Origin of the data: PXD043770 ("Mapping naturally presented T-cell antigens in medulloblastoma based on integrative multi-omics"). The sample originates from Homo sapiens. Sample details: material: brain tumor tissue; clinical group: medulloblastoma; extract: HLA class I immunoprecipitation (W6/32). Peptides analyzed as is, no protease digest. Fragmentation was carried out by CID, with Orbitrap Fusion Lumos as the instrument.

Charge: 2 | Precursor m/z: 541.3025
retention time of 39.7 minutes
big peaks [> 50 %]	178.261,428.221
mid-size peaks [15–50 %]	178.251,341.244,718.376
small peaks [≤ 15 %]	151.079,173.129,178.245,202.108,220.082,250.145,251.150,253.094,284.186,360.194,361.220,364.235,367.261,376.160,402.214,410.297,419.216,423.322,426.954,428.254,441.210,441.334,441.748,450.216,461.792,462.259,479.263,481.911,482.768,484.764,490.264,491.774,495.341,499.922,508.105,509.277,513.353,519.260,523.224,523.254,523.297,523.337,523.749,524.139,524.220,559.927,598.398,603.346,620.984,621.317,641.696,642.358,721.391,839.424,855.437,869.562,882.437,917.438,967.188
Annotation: 361.22 y3+, 490.26 y4+, 603.35 y5+, 718.38 y6+, 855.44 y7+, 428.22 y7++, 484.76 y8++, 364.24 b3+, 479.26 b4+, 721.39 b6+, 482.77 b8++, 419.22 y7-H2O++
Peptide matches: {"ILHDLESRV": "99%"}
Calculated monoisotopic mass: 1080.5928 Da
Precursor mass error: -2.1 ppm
Explained intensity: 32%
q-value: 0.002
Protein match: Myosin-10 (MYH10, P35580)
Organism: Homo sapiens
Observed mass: 1080.590 Da